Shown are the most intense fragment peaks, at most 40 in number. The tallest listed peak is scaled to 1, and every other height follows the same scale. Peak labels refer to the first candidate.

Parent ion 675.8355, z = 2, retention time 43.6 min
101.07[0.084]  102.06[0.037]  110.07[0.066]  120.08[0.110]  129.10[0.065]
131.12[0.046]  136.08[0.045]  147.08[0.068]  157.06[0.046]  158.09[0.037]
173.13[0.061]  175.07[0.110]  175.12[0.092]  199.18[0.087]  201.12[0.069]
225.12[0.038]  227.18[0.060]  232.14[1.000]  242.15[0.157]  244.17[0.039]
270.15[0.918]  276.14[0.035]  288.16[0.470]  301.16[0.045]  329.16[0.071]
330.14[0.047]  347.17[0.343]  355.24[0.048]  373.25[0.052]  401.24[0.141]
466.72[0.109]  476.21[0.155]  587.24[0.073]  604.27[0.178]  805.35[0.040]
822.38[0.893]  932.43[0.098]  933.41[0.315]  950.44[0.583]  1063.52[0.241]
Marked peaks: 175.12 y1+ +R | 232.14 y2+ +G | 347.17 y3+ +N[+0.9840] | 476.21 y4+ +E | 604.27 y5+ +Q | 822.38 y7+ +FA | 950.44 y8+ +Q | 1063.52 y9+ +L | 175.07 b2+ +SS | 288.16 b3+ +L | 401.24 b4+ +L | 158.09 y1-NH3+ | 329.16 y3-H2O+ | 330.14 y3-NH3+ | 587.24 y5-NH3+ | 805.35 y7-NH3+ | 932.43 y8-H2O+ | 933.41 y8-NH3+ | 466.72 y8-H2O++ | 157.06 b2-H2O+ | 270.15 b3-H2O+ | 147.08 a2+ | 373.25 a4+ | 173.13 int SL-CO | 199.18 int LL-CO | 201.12 int SL | 227.18 int LL | 242.15 int LQ | 276.14 int QF | 355.24 int LLQ | 101.07 imm. Q | 102.06 imm. E | 120.08 imm. F
Sequence: SSLLQFAQEN[+0.9840]GR
Confidence: 0.99
Elemental formula: C57H91N17O21; Mass error: -0.8 ppm; Backbone bonds with an ion: 9 of 11; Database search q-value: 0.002; Taxon: Gibberella zeae; Measured neutral mass: 1349.656 Da; Stretches of unproven order: F6-A7

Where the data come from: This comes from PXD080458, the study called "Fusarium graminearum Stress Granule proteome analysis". Organism of origin: Fusarium graminearum. Sample details: extract: stress granule-enriched fraction. Peptides were generated by digestion with trypsin. The measurements were made on Q Exactive.